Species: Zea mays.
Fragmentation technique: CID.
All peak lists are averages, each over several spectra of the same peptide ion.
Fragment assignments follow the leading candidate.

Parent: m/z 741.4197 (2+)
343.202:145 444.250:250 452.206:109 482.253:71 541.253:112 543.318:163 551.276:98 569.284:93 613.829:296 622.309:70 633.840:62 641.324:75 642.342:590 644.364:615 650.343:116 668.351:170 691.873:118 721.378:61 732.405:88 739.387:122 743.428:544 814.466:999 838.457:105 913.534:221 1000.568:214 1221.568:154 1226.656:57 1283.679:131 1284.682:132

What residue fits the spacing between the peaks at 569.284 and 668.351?
The gap amounts to 99.067; the matching residue is valine (V) at residue mass 99.068.

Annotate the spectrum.
343.202 y(3); 444.250 y(4); 543.318 y(5); 644.364 y(6); 743.428 y(7); 814.466 y(8); 913.534 y(9); 1000.568 y(10); 1226.656 y(12); 613.829 y(12)^2; 1283.679 y(13); 642.342 y(13)^2; 691.873 y(14)^2; 482.253 b(5); 569.284 b(6); 668.351 b(7); 739.387 b(8); 838.457 b(9); 551.276 b(6)-H2O; 650.343 b(7)-H2O; 721.378 b(8)-H2O; 732.405 precursor-H2O^2; 1284.682 y(13) iso1

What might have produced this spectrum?
VVGPESVAVTVTPAR
P(correct): 99%